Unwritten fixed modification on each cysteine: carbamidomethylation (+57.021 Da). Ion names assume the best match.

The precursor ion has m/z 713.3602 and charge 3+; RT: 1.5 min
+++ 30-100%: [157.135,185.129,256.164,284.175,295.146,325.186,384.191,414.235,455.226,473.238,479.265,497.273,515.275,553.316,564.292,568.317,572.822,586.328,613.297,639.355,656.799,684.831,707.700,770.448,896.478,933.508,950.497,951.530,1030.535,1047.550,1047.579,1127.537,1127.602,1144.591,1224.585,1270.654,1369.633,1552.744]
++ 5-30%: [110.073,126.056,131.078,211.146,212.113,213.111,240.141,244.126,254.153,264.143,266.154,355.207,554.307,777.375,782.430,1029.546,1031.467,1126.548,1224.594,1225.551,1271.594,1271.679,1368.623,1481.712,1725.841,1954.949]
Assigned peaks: y5 at 553.316, y12 at 1224.585, b2 at 185.129, y16 at 1552.744, b7-18 at 568.317, b7 at 586.328, b11-18 at 896.478, b8-18 at 639.355, y14(2+) at 684.831, b6-18 at 497.273, y14-98 at 1270.654, b6 at 515.275, y2 at 284.175, y11 at 1127.537, b9 at 770.448, b3 at 256.164, b4-18 at 325.186, a2 at 157.135, b5 at 414.235, y15 at 1481.712, y3 at 355.207, y11-98 at 1029.546, H immonium at 110.073, y14 at 1368.623
Best candidate: LAASATAALGSPPPAAAS[Phospho]PTAHK - 65%; else LAASATAALGS[Phospho]PPPAAASPTAHK - 35%
Too few site-determining ions to place the modification firmly.
Neutral mass: 2137.059 Da

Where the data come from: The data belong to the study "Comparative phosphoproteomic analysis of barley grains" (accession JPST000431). The sample: organism: Hordeum vulgare; material: seed embryo; extract: phosphopeptide enrichment (HAMMOC). Peptides were produced with trypsin as the protease. Note that the instrument was TripleTOF 5600.